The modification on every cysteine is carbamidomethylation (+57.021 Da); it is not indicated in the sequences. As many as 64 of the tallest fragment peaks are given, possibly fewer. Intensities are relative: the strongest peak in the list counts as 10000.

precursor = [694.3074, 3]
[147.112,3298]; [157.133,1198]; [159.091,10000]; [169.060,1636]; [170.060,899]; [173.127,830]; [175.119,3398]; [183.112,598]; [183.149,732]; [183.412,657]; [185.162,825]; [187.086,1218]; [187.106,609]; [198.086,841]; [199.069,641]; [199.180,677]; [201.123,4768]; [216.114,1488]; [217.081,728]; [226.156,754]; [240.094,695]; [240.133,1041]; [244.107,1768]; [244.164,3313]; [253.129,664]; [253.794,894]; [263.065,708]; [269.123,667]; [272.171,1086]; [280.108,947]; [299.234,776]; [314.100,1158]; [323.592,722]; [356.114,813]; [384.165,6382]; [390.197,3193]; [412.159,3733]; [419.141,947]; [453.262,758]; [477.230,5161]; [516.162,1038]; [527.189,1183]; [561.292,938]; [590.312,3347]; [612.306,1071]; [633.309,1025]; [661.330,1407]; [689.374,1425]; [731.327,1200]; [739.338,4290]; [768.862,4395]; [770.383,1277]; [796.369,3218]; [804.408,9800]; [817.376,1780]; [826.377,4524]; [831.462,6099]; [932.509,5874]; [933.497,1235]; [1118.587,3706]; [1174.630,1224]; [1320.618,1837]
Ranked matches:
- EGGWDSESDWKDVLSGGEK (confident)
Elemental formula: C89H129N23O35; Calculated mass: 2079.9021 Da; Matched intensity: 57%; Bonds covered: 10 of 18; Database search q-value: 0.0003; Protein: ABCD2 (MEDL_32465, A0A8S3SJM0); Precursor neutral mass: 2079.900 Da; Stretches of unproven order: E1-W4, S6-D9, G16-E18
Matched peaks: 159.09 [imm W]; 804.41 [y8+]; 932.51 [y9+]; 477.23 [y5+]; 201.12 [int. LS]; 826.38 [y15++]; 768.86 [y14++]; 412.16 [b4-H2O+]; 1118.59 [y10+]; 590.31 [y6+]; 147.11 [y1+]; 390.20 [y4+]; 817.38 [y15-H2O++]; 244.11 [int. GW]; 169.06 [b2-H2O+]; 216.11 [int. GW-CO]; 689.37 [y7+]; 187.09 [y4-NH3++]; 527.19 [b5-H2O+]; 419.14 [int. DSES]; 173.13 [int. LS-CO]; 217.08 [int. SE]; 199.07 [int. SE-H2O]; 183.11 [int. LS-H2O]

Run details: Sample: Mytilus edulis. The proteins had been digested by trypsin. Instrument = Q Exactive.